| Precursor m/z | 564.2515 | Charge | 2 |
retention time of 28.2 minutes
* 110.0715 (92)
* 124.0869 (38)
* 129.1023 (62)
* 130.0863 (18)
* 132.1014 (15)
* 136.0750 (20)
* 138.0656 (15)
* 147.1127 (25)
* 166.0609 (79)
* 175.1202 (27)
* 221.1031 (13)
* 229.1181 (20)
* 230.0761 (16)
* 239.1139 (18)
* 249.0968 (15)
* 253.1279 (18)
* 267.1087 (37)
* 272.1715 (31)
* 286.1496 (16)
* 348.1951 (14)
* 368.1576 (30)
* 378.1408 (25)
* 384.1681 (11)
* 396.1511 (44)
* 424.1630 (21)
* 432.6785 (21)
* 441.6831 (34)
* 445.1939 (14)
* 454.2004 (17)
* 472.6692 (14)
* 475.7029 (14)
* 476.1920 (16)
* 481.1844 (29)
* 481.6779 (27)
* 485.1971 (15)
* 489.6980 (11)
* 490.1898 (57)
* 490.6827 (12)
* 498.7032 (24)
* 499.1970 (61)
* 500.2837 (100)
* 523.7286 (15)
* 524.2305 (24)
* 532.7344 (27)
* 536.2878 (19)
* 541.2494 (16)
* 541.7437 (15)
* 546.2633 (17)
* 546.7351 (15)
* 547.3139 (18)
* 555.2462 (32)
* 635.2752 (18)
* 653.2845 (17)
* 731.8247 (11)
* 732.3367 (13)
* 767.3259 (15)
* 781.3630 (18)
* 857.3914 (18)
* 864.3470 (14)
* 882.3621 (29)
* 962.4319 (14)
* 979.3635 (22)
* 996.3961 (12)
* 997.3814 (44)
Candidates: {"[+27.9949]-HTEKENDNL": 0.90}
Modified residues: formylation on the N-terminus | Calculated monoisotopic mass: 1126.4891 Da | Precursor error: -0.6 ppm | Share of listed intensity explained: 45% | Cleavages seen: 7 of 8 | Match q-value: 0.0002 | From protein: Scavenger receptor cysteine-rich type 1 protein M130 (Cd163, Q2VLH6) | Location: 1113-1121 | Organism: Mus musculus | Order not shown by the fragments: K4-E5
Fragment ions:
110.0715 imm(H)
166.0609 b(1)
490.1898 b(8)-NH3 2+
396.1511 b(3)
267.1087 b(2)
441.6831 b(7) 2+
555.2462 p-H2O 2+
368.1576 a(3)
882.3621 b(7)
378.1408 b(3)-H2O
498.7032 b(8) 2+
979.3635 b(8)-NH3
432.6785 b(7)-H2O 2+
229.1181 y(2)-NH3
635.2752 b(5)-H2O
239.1139 a(2)
653.2845 b(5)
230.0761 int. ND
767.3259 b(6)
138.0656 a(1)
132.1014 y(1)
249.0968 b(2)-H2O
864.3470 b(7)-H2O
962.4319 y(8)
996.3961 b(8)
384.1681 b(6) 2+
489.6980 b(8)-H2O 2+

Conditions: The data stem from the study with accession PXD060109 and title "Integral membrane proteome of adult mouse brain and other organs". Sample: Mus musculus. Enzyme: trypsin.